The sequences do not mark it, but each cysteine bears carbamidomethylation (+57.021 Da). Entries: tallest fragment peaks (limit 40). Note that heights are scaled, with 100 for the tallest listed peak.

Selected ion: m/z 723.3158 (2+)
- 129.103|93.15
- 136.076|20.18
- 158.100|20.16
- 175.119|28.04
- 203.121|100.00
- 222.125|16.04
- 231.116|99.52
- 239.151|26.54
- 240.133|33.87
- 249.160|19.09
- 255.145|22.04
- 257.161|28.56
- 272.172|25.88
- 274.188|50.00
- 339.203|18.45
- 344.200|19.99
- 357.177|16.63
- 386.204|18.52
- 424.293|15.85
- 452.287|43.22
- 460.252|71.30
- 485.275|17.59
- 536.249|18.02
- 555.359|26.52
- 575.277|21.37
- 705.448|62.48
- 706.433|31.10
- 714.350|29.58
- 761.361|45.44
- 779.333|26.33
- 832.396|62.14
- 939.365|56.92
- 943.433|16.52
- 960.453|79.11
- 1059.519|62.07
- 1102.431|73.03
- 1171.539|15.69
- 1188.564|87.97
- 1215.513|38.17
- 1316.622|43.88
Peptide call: MVIYCDQTCQK (high, 99%)
Modifications: only the fixed ones
Monoisotopic mass: 1444.6149 Da
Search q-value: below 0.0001
From protein: Ankyrin repeat and MYND domain-containing protein 2 (ANKMY2, Q8IV38)
Position in protein: 337-347
Protein's organism: Homo sapiens
Neutral mass: 1444.617 Da
Order taken from the database: M1-V2, D6-Q7, T8-K11
Labelled peaks: y4 (536.25), y6 (779.33), y7 (939.37), y8 (1102.43), y9 (1215.51), b2 (231.12), b3 (344.20), y1-H2O (129.10), a2 (203.12), immonium Y (136.08)
Likely interfering peptide: KQEVQAWDGEVR [z=2] - y1 (175.12), b2 (257.16), y2 (274.19), b3 (386.20), y4 (460.25), b4 (485.28), y5 (575.28), y6 (761.36), y7 (832.40), y8 (960.45), y9 (1059.52), b10 (1171.54), y10 (1188.56), y11 (1316.62)

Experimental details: Sample: Homo sapiens. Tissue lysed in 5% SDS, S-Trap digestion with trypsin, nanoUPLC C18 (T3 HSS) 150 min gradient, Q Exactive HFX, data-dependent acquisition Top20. Cleaved with trypsin. Fragmentation | HCD.